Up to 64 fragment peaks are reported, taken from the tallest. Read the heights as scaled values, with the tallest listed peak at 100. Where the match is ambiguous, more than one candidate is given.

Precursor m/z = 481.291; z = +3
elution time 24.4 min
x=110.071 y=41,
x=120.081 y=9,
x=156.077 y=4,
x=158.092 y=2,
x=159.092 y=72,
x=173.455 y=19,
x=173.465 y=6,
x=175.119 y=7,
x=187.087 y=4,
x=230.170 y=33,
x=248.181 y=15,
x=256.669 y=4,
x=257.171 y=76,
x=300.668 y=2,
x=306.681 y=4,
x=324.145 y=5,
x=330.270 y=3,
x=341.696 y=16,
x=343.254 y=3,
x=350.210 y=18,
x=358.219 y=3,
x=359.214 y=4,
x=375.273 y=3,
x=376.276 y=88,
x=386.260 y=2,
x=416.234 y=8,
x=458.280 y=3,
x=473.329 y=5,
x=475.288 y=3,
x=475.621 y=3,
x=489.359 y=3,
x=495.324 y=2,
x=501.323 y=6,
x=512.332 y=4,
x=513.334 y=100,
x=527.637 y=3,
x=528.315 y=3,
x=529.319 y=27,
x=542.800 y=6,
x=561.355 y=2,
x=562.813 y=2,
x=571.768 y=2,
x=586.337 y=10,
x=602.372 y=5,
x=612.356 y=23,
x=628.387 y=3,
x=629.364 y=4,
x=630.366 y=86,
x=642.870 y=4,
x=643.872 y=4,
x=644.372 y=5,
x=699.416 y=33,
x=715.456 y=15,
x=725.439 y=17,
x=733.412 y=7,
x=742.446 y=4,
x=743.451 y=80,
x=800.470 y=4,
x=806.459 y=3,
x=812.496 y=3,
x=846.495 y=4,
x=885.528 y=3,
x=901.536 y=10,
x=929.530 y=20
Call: [+229.1629]-EGLTLWHK[+229.1629] - 0.99
Modifications: a TMT 6/10/11-plex tag on the N-terminus and a TMT 6/10/11-plex tag on K8
Formula: C62[13C]8H110N14[15N]2O16
Theoretical neutral mass: 1440.8495 Da
Explained intensity: 82%
Protein match: A-kinase anchor protein 3 (AKAP3, O75969)
Precursor neutral mass: 1440.851 Da
Fragment ions: immonium H = 110.07 | immonium W = 159.09 | cleaved tag = 230.17 | y2++ = 257.17 | WH internal = 324.15 | y3-NH3++ = 341.70 | y3++ = 350.21 | b1 = 359.21 | y1 = 376.28 | b2 = 416.23 | prec-H2O+++ = 475.29 | prec-H2O+++ 13C = 475.62 | y2-H2O = 495.32 | a3 = 501.32 | y2 = 513.33 | b3 = 529.32 | a4 = 602.37 | b4-H2O = 612.36 | b4 = 630.37 | y3 = 699.42 | a5 = 715.46 | b5-H2O = 725.44 | b5 = 743.45 | y4 = 812.50 | a6 = 901.54 | b6 = 929.53

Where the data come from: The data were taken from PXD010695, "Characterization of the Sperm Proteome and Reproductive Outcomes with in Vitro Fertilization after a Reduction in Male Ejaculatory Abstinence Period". The sample was prepared from Homo sapiens. The sample: material: sperm from semen; clinical group: normal. Cleaved with trypsin. Note that the data were acquired on Orbitrap Fusion with HCD fragmentation.